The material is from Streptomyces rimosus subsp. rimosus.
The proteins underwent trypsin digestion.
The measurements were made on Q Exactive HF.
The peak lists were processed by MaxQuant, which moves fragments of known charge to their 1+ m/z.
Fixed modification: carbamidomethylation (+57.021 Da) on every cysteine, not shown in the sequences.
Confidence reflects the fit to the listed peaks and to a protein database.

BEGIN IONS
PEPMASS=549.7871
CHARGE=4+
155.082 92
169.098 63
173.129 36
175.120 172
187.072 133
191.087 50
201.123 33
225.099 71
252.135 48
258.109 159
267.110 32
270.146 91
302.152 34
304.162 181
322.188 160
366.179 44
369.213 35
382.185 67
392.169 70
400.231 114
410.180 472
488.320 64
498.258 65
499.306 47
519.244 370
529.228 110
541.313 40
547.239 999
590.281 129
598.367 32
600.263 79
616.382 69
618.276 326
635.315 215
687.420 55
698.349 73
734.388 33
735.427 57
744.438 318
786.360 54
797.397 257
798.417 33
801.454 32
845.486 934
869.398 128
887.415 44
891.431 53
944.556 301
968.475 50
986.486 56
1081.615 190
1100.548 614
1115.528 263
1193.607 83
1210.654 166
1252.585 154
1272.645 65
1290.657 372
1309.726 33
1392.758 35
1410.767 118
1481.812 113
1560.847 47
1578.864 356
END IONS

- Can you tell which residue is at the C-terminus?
  Residue: arginine (R).

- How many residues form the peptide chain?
  22 residues long.

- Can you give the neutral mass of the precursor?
  2195.119 Da; that is (m/z − 1.00728) times 4.

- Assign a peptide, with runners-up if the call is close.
  HSGGAHAPATVEHVTGAQSLIR (confident)

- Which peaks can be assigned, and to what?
  * 169.10 = int AP
* 173.13 = int TV-CO
* 175.12 = y1
* 201.12 = int TV
* 225.10 = b2
* 252.14 = int PAT-H2O
* 267.11 = int EH
* 270.15 = int PAT
* 366.18 = int VEH
* 369.21 = int PATV
* 382.19 = a5
* 392.17 = b5-H2O
* 410.18 = b5
* 488.32 = y4
* 498.26 = int PATVE
* 519.24 = a6
* 529.23 = b6-H2O
* 541.31 = y10++
* 547.24 = b6
* 590.28 = a7
* 598.37 = y5-H2O
* 600.26 = b7-H2O
* 616.38 = y5
* 618.28 = b7
* 635.32 = int PATVEH
* 687.42 = y6
* 744.44 = y7
* 786.36 = b9
* 845.49 = y8
* 869.40 = b10-H2O
* 887.42 = b10
* 944.56 = y9
* 968.48 = b11-H2O
* 986.49 = b11
* 1081.62 = y10
* 1115.53 = b12
* 1210.65 = y11
* 1252.59 = b13
* 1309.73 = y12
* 1392.76 = y13-H2O
* 1410.77 = y13
* 1481.81 = y14
* 1560.85 = y15-H2O
* 1578.86 = y15

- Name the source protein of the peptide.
  Acetolactate synthase (ilvB2, A0ABY3YXL5), residues 17 to 38.

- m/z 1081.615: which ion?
  mz=1081.615; ion=y10; description=the last 10 residues (HVTGAQSLIR), charge 1+